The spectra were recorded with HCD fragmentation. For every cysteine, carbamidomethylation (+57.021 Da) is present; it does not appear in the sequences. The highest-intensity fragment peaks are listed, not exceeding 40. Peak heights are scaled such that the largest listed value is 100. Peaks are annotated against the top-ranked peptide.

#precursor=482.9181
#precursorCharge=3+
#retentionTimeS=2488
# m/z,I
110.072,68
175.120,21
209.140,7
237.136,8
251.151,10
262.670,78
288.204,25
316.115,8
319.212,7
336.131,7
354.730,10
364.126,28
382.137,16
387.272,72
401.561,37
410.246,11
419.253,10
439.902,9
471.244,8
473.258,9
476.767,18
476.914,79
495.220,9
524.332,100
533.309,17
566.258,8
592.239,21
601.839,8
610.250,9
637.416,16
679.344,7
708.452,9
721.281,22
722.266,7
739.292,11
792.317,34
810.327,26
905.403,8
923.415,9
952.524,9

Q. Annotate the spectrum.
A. [(175.120, "y1"), (288.204, "y2"), (387.272, "y3"), (524.332, "y4"), (262.670, "y4(2+)"), (637.416, "y5"), (319.212, "y5(2+)"), (708.452, "y6"), (354.730, "y6(2+)"), (419.253, "y7(2+)"), (952.524, "y8"), (476.767, "y8(2+)"), (533.309, "y9(2+)"), (601.839, "y10(2+)"), (401.561, "y10(3+)"), (439.902, "y11(3+)"), (382.137, "b3"), (495.220, "b4"), (610.250, "b5"), (739.292, "b6"), (810.327, "b7"), (923.415, "b8"), (410.246, "y7-H2O(2+)"), (364.126, "b3-H2O"), (592.239, "b5-H2O"), (721.281, "b6-H2O"), (792.317, "b7-H2O"), (905.403, "b8-H2O"), (476.914, "precursor-H2O(3+)"), (209.140, "internal HV-CO"), (237.136, "internal HV"), (251.151, "internal HL"), (316.115, "internal DEA"), (110.072, "H immonium")]

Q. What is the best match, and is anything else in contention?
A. EDHLDEAIHVLR
Conf.: 99%
Lower-ranked matches: none